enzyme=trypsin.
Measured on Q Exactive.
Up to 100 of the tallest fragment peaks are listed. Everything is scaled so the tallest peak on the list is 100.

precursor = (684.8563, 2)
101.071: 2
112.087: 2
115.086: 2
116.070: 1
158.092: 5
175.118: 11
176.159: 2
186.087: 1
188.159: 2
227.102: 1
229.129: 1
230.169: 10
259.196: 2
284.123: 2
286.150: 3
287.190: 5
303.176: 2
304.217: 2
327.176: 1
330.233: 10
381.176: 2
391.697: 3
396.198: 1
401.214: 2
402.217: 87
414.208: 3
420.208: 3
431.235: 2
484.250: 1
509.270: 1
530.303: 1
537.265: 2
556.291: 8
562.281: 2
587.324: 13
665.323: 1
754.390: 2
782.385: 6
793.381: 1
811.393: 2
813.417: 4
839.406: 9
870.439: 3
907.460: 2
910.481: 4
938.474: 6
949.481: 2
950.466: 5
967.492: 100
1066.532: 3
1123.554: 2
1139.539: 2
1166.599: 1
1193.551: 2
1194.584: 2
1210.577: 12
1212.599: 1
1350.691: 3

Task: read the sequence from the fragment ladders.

The precursor at m/z 684.8563 with charge 2+ has a neutral mass of 1367.698 Da.

y fragments, read from the C-terminus, starting with one water and one proton (19.018):
y1 175.118: +156.100 = R
y 303.176: +128.058 = a gap (could be Q, or A + G, in either order)
y 431.235: +128.059 = Q
y 530.303: +99.068 = V
y 587.324: +57.021 = G
y 813.417: +226.093 = a gap (could be E + P, in either order)
y 870.439: +57.022 = G
y 967.492: +97.053 = P
Spacing between the final y ion and MH+: 401.21 = a gap (could be D + G, after taking off the terminal +229.16, in either order)

b series | from N-terminus | start H+ (1.007):
b1 287.190: +286.183 = G with the terminal +229.16
b2 402.217: +115.027 = D
b4 556.291: +154.074 = a gap (could be G + P, in either order)
b6 782.385: +226.094 = a gap (could be E + P, in either order)
b7 839.406: +57.021 = G
b8 938.474: +99.068 = V
b9 1066.532: +128.058 = Q
b10 1123.554: +57.022 = G
b11 1194.584: +71.030 = A
From: last b ion; to: whole peptide (MH+ - H2O); difference: 156.11 = R

That gives (+229.16)-GDPG<gap 226.094>GVQGAR; these steps do not settle the rest.

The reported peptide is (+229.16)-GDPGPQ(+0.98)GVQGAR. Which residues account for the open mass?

PQ(+0.98) accounts for the 226.094 gap (calc. 226.095).
Whole peptide: calculated 1367.700 Da, measured 1367.698.

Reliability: 0.99
Labelled peaks: y10 = 967.492, b2 = 402.217, y6 = 587.324, y1 = 175.118, intact tag = 230.169, b7 = 839.406, b4 = 556.291, b8 = 938.474, b6 = 782.385, b1 = 287.190, y10-NH3 = 950.466, y1-NH3 = 158.092, y8 = 813.417, a8 = 910.481, y3-NH3 = 286.150, y9 = 870.439, b9 = 1066.532, y4-NH3 = 414.208, y3 = 303.176, immonium Q = 101.071, b10 = 1123.554, immonium R-NH3 = 112.087, int(PGPQ(+0.98)) = 381.176, y4 = 431.235, int(GPQ(+0.98)) = 284.123, a6 = 754.390, int(PGPQ(+0.98)GV) = 537.265, b11 = 1194.584, a1 = 259.196, int(QG) = 186.087, y10++ = 484.250, y2-NH3 = 229.129, a11 = 1166.599, y5 = 530.303, int(PQ(+0.98)) = 227.102